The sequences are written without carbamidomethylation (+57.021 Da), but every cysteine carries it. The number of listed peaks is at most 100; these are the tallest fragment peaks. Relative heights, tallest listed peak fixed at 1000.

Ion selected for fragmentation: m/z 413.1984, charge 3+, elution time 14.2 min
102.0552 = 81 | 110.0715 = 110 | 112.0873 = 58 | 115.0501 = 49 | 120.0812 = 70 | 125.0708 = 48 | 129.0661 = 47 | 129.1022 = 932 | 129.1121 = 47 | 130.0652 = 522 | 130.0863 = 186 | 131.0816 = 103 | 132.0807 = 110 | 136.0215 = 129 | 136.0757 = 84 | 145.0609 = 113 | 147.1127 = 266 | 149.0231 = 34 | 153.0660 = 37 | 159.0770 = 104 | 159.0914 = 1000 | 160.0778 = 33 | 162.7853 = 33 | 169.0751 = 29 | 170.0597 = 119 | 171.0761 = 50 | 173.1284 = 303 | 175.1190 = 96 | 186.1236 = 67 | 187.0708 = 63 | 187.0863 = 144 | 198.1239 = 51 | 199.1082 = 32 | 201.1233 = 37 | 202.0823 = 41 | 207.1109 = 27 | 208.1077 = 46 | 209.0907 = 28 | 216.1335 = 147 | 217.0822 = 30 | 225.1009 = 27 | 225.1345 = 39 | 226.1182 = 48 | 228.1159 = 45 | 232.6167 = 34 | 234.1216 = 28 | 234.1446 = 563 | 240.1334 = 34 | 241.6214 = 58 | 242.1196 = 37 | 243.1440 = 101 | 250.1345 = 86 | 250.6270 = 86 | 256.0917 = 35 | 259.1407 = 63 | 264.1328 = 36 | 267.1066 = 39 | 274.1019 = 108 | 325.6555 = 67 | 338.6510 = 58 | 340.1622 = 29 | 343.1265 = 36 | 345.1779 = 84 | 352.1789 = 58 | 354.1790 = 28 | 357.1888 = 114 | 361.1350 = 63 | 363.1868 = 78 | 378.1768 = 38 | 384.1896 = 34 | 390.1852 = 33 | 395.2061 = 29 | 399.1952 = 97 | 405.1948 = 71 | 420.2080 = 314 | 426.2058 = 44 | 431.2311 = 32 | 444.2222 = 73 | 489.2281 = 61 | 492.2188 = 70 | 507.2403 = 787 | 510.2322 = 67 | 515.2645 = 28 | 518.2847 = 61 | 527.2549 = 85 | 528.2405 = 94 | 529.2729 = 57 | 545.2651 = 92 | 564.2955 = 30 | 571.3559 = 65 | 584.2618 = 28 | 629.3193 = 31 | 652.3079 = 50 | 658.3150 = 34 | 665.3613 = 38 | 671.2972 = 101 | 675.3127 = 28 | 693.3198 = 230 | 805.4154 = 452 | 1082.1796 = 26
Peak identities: 147.1127 [y1+]; 234.1446 [y2+]; 363.1868 [y3+]; 420.2080 [y4+]; 507.2403 [y5+]; 693.3198 [y6+]; 115.0501 [b2+]; 243.1440 [b3+]; 357.1888 [b4+]; 444.2222 [b5+]; 545.2651 [b6+]; 129.1022 [y1-H2O+]; 130.0863 [y1-NH3+]; 216.1335 [y2-H2O+]; 345.1779 [y3-H2O+]; 489.2281 [y5-H2O+]; 675.3127 [y6-H2O+]; 338.6510 [y6-NH3++]; 225.1345 [b3-H2O+]; 226.1182 [b3-NH3+]; 340.1622 [b4-NH3+]; 426.2058 [b5-H2O+]; 527.2549 [b6-H2O+]; 528.2405 [b6-NH3+]; 264.1328 [b6-H2O++]; 145.0609 [int SG]; 159.0770 [int GE-CO]; 186.1236 [int GK]; 187.0708 [int GE]; 202.0823 [int NS]; 217.0822 [int ES]; 256.0917 [int SGE-H2O]; 274.1019 [int SGE]; 361.1350 [int SGES]; 102.0552 [imm E]; 159.0914 [imm W]
Peptide: GGKNSTWSGESK
Estimated confidence: 0.99
Chemical formula: C51H80N16O20
Theoretical neutral mass: 1236.5735 Da
Error: -0.1 ppm
Intensity explained: 57%
Bonds covered: 10 of 11
Precursor neutral mass: 1236.573 Da
Residues whose order the peaks leave open: none

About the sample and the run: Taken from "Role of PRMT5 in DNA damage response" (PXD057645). The sample analysed here came from Homo sapiens. Conditions of this sample: treatment: untreated. Enzymatic digestion was performed using trypsin. Instrument and fragmentation method: Orbitrap Exploris 240, HCD.